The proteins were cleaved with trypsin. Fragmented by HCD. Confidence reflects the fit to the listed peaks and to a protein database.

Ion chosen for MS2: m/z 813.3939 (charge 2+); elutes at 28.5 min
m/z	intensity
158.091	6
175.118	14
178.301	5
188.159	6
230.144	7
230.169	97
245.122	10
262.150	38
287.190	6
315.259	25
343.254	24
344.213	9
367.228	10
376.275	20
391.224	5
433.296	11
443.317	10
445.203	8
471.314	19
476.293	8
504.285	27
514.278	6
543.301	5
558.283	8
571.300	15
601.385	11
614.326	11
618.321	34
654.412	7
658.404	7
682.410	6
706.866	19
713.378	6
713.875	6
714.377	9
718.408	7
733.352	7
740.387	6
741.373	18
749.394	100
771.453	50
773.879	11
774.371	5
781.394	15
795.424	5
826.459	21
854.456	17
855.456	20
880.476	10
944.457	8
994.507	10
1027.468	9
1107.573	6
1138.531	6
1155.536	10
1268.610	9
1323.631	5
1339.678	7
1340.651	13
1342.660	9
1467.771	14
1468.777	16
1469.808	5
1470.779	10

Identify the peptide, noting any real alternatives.
[+229.1629]-LQM[+15.9949]QM[+15.9949]DNLESR - near certain

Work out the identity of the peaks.
158.09 is y1-NH3 | 175.12 is y1 | 230.17 is intact tag | 245.12 is y2-NH3 | 262.15 is y2 | 315.26 is a1 | 343.25 is b1 | 443.32 is a2 | 471.31 is b2 | 504.29 is y4 | 618.32 is y5 | 682.41 is b4-CH4SO | 733.35 is y6 | 781.39 is precursor-CH4SO++